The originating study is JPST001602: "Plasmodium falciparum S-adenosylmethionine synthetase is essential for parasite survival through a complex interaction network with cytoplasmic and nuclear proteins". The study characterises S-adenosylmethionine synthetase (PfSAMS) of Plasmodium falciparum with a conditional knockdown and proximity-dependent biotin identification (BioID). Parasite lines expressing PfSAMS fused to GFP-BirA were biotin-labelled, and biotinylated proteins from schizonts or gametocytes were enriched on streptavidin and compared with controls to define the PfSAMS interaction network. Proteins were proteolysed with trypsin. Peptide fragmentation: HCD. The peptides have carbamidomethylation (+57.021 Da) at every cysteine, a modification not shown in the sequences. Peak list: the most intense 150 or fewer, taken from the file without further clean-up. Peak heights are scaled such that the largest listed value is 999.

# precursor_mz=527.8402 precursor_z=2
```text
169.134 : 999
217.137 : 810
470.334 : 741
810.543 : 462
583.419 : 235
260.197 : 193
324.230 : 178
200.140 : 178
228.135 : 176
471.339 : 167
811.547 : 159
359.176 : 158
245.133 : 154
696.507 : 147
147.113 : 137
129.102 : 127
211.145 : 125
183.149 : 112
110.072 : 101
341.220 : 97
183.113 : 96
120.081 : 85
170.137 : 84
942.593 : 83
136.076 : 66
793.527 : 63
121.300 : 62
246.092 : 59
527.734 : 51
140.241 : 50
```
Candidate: LMNILPLLK [99%]
Mass error: +3.6 ppm; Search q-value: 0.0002; Measured neutral mass: 1053.666 Da
Annotated peaks: 129.10 y1-H2O; 147.11 y1; 183.15 internal LP-CO; 200.14 internal NI-CO; 211.15 internal LP; 217.14 a2; 228.14 internal NI; 245.13 b2; 246.09 internal MN; 260.20 y2; 324.23 internal ILP; 341.22 internal NIL; 359.18 b3; 470.33 y4; 471.34 y4+i; 583.42 y5; 696.51 y6; 793.53 y7-NH3; 810.54 y7; 811.55 y7+i